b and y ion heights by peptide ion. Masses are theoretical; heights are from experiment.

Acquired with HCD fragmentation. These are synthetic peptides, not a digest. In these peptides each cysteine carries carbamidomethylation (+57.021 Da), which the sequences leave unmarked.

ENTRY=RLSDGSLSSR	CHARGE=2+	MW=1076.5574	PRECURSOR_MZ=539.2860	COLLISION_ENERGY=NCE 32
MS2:
175.119 ... 31 y1
262.151 ... 4 y2
270.192 ... 2 b2
349.183 ... 3 y3
357.224 ... 3 b3
472.251 ... 92 b4
529.273 ... 3 b5
606.321 ... 100 y6
616.305 ... 11 b6
721.348 ... 6 y7
729.389 ... 16 b7
808.380 ... 15 y8
816.421 ... 18 b8
903.453 ... 14 b9
921.464 ... 26 y9

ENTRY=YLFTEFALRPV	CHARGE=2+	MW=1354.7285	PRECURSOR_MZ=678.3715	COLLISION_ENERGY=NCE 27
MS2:
118.086 ... 1 y1
215.139 ... 67 y2
277.155 ... 100 b2
371.240 ... 32 y3
416.240 ... 1 y7²⁺
424.223 ... 17 b3
466.764 ... 2 y8²⁺
484.324 ... 25 y4
525.271 ... 7 b4
540.298 ... 9 y9²⁺
555.361 ... 35 y5
571.306 ... 12 b9²⁺
654.313 ... 5 b5
702.430 ... 69 y6
801.382 ... 2 b6
831.472 ... 44 y7
872.419 ... 3 b7
932.520 ... 70 y8
985.503 ... 2 b8
1079.588 ... 95 y9
1141.604 ... 38 b9
1192.672 ... 6 y10

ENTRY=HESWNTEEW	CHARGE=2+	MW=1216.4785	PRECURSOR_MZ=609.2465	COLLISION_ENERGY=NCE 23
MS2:
205.097 ... 68 y1
267.109 ... 4 b2
334.140 ... 15 y2
378.159 ... 4 b6²⁺
442.680 ... 3 b7²⁺
463.182 ... 2 y3
540.220 ... 3 b4
564.230 ... 3 y4
654.263 ... 12 b5
755.311 ... 13 b6
884.353 ... 44 b7
1013.396 ... 100 b8

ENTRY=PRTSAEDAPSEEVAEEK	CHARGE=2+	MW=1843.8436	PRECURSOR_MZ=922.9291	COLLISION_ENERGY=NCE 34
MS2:
147.113 ... 15 y1
276.155 ... 35 y2
405.198 ... 11 y3
476.235 ... 38 y4
571.260 ... 16 b11²⁺
575.304 ... 21 y5
635.781 ... 59 b12²⁺
642.321 ... 15 b6
685.315 ... 15 b13²⁺
720.834 ... 10 b14²⁺
757.348 ... 100 b7
828.385 ... 62 b8
1017.474 ... 19 y9
1141.512 ... 31 b11
1270.555 ... 71 b12
1369.623 ... 26 b13
1440.660 ... 28 b14
1569.703 ... 21 b15

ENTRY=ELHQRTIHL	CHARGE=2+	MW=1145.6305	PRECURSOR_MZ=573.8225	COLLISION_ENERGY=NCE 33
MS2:
243.134 ... 26 b2
269.161 ... 100 y2
380.193 ... 26 b3
452.759 ... 82 y7²⁺
508.275 ... 44 b8²⁺
639.394 ... 22 y5
765.400 ... 27 b6
767.452 ... 37 y6
878.484 ... 71 b7
904.511 ... 40 y7

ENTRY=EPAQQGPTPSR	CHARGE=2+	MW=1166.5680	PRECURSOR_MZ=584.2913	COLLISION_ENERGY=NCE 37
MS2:
175.119 ... 9 y1
227.103 ... 3 b2
262.151 ... 3 y2
279.156 ... 2 y5²⁺
307.666 ... 1 y6²⁺
359.204 ... 52 y3
371.696 ... 1 y7²⁺
426.198 ... 2 b4
435.725 ... 1 y8²⁺
460.251 ... 4 y4
471.244 ... 1 y9²⁺
519.770 ... 4 y10²⁺
554.257 ... 1 b5
557.304 ... 34 y5
611.278 ... 1 b6
614.326 ... 100 y6
708.331 ... 1 b7
742.384 ... 42 y7
809.379 ... 1 b8
870.443 ... 11 y8
906.432 ... 2 b9
941.480 ... 17 y9
1038.533 ... 1 y10

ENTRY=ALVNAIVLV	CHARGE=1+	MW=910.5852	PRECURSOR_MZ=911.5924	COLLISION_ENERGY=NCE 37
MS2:
185.128 ... 54 b2
231.170 ... 6 y2
284.197 ... 45 b3
398.240 ... 62 b4
469.277 ... 100 b5
582.361 ... 15 b6
681.429 ... 3 b7

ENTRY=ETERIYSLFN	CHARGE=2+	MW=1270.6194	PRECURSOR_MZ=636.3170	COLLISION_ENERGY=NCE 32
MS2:
133.061 ... 78 y1
280.129 ... 49 y2
440.214 ... 3 b7²⁺
516.241 ... 9 b4
629.325 ... 7 b5
792.389 ... 15 b6
879.421 ... 41 b7
992.505 ... 100 b8
1041.536 ... 3 y8
1139.573 ... 34 b9

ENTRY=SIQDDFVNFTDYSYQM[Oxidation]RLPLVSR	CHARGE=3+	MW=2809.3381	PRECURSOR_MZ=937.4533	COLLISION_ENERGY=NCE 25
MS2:
175.119 ... 2 y1
201.123 ... 22 b2
262.151 ... 1 y2
329.182 ... 15 b3
444.209 ... 7 b4
558.321 ... 2 y9²⁺
559.236 ... 10 b5
571.356 ... 3 y5
639.853 ... 3 y10²⁺
683.369 ... 7 y11²⁺
706.304 ... 9 b6
764.901 ... 18 y12²⁺
805.373 ... 6 b7
822.414 ... 13 y13²⁺
872.938 ... 36 y14²⁺
919.416 ... 3 b8
946.472 ... 30 y15²⁺
1003.494 ... 100 y16²⁺
1053.028 ... 48 y17²⁺
1066.484 ... 2 b9
1126.562 ... 30 y18²⁺
1184.076 ... 23 y19²⁺
1241.589 ... 52 y20²⁺
1275.104 ... 2 b21²⁺
1305.618 ... 33 y21²⁺
1528.794 ... 1 y12